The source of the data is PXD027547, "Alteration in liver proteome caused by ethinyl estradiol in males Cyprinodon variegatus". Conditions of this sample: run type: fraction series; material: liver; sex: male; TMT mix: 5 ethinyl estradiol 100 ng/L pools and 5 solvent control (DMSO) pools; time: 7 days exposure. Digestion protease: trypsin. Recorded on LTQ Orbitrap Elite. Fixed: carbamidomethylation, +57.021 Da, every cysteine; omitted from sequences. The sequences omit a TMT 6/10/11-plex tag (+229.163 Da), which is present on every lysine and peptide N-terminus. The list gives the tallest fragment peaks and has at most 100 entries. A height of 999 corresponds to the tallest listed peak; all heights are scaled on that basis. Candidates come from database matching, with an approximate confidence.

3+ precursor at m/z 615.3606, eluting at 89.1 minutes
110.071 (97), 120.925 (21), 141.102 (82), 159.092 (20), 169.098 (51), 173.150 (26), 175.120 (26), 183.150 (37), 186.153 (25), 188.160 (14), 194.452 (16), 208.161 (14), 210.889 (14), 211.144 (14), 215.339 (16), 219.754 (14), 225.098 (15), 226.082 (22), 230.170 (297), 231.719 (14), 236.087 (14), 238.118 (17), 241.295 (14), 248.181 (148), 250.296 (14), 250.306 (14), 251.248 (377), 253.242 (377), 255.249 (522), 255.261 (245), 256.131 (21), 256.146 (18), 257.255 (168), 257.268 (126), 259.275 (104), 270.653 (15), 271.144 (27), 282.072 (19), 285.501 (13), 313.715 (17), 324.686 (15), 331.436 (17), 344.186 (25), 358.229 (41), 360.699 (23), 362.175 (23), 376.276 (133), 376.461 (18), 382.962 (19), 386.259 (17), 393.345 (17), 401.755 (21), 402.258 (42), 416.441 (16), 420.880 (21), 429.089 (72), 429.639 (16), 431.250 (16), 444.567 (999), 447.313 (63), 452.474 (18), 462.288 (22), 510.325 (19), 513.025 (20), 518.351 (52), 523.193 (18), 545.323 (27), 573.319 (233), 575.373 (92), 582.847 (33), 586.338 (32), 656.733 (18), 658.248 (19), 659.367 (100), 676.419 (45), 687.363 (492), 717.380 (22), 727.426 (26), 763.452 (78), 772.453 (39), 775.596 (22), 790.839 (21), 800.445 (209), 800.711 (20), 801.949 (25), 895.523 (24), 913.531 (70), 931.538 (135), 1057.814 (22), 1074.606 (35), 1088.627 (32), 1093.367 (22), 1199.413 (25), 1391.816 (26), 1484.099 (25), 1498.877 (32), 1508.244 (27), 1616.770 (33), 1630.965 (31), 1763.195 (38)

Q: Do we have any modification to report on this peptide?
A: No modifications to list.

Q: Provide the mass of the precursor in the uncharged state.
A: The expression (m/z − 1.00728) × 3 evaluates to 1843.060 Da.

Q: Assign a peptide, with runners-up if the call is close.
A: GASQNIIPASTGAAK
Certainty: 99%

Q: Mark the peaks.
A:
- 230.170: intact tag
- 238.118: PAS-H2O internal
- 256.131: PAS internal
- 358.229: b2+
- 376.276: y1+
- 447.313: y2+
- 518.351: y3+
- 545.323: a4+
- 573.319: b4+
- 575.373: y4+
- 659.367: a5+
- 676.419: y5+
- 687.363: b5+
- 763.452: y6+
- 772.453: a6+
- 800.445: b6+
- 895.523: b7-H2O+
- 913.531: b7+
- 931.538: y8+

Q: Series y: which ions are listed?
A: y1, y2, y3, y4, y5, y6 and y8.

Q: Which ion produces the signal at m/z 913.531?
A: mz=913.531; ion=b7+; description=the first 7 residues (GASQNII), charge 1+

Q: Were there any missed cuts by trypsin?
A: It has none.

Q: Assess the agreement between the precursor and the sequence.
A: +1.7 ppm, based on a calculated m/z of 615.3596.